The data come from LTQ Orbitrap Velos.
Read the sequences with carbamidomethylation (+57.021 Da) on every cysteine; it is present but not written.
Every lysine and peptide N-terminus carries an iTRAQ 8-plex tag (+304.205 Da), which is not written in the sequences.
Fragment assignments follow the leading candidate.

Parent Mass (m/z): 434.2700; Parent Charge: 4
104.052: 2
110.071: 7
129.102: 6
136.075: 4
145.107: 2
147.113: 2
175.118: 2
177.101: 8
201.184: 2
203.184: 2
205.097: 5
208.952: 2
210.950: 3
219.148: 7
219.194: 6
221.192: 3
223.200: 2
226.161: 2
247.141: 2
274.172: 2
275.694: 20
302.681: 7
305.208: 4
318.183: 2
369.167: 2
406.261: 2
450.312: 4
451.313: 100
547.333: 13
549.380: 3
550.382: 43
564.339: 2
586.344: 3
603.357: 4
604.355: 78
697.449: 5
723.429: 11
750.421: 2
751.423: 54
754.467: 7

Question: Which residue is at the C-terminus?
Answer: K = lysine.

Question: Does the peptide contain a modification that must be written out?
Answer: No.

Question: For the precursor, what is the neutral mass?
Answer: Take the m/z, subtract 1.00728, multiply what remains by 4, and you get 1733.051 Da.

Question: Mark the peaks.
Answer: 177.101 = int. GF-CO | 205.097 = int. GF | 219.148 = int. FV-CO | 226.161 = y1 2+ | 247.141 = int. FV | 275.694 = y2 2+ | 305.208 = whole tag | 451.313 = y1 | 550.382 = y2 | 697.449 = y3 | 754.467 = y4

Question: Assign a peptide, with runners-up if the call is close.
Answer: DQKGFVK (high)

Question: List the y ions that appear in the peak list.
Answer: y1, y2, y3 and y4.